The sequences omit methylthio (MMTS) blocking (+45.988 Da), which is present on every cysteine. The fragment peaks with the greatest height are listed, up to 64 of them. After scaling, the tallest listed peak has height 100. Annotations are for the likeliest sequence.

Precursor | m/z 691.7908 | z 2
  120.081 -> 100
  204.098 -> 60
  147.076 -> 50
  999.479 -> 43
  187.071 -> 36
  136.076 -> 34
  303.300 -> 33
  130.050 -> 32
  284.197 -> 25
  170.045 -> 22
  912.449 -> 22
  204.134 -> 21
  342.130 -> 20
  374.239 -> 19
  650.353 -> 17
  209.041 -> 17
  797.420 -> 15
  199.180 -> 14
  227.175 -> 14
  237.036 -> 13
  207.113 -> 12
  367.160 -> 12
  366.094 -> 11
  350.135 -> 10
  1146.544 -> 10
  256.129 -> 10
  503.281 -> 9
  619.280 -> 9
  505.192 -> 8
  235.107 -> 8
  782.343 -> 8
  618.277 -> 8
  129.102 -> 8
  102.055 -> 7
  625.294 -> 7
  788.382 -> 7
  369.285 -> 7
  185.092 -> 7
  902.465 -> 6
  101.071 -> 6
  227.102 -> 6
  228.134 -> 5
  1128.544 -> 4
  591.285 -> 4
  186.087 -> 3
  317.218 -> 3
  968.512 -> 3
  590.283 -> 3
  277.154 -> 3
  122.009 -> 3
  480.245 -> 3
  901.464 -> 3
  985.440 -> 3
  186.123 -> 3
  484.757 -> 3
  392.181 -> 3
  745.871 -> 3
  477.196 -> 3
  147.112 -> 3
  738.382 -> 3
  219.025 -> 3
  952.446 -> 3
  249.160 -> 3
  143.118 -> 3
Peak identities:
| m/z | ion |
|---|---|
| 102.055 | Imm-E |
| 120.081 | Imm-F |
| 122.009 | a1 |
| 129.102 | y1-18 |
| 147.112 | y1 |
| 186.123 | y2-18 |
| 204.134 | y2 |
| 209.041 | a2 |
| 219.025 | b2-18 |
| 228.134 | internal GIG |
| 237.036 | b2 |
| 317.218 | y3 |
| 350.135 | internal FSD |
| 366.094 | b3-18 |
| 374.239 | y4 |
| 503.281 | y5 |
| 650.353 | y6 |
| 797.420 | y7 |
| 912.449 | y8 |
| 999.479 | y9 |
| 1128.544 | y10-18 |
| 1146.544 | y10 |
Top candidate: CSFSDFFEGIGK
Match probability: 99%
Molecular formula: C62H87N13O19S2
Monoisotopic mass: 1381.5683 Da
Precursor error: -0.9 ppm
Explained intensity: 41%
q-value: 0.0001
From protein: Transcription factor Gibbin (Ahdc1, Q6PAL7)
Protein's organism: Mus musculus
Precursor neutral mass: 1381.567 Da
Order taken from the database: C1-S2

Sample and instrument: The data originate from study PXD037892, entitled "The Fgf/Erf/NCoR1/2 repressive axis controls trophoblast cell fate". The biological material was derived from Mus musculus. Recorded for this sample: strain: TSGFP trophoblast stem cell line; material: trophoblast stem cells; genotype: Tbl1x-3xFlag overexpression; treatment: PD0325901; dose: 3 µM; extract: anti-FLAG co-immunoprecipitation of nuclear extract, on-bead digest; method: Q Exactive HF. Protease used: trypsin. Tandem mass spectra were obtained by HCD.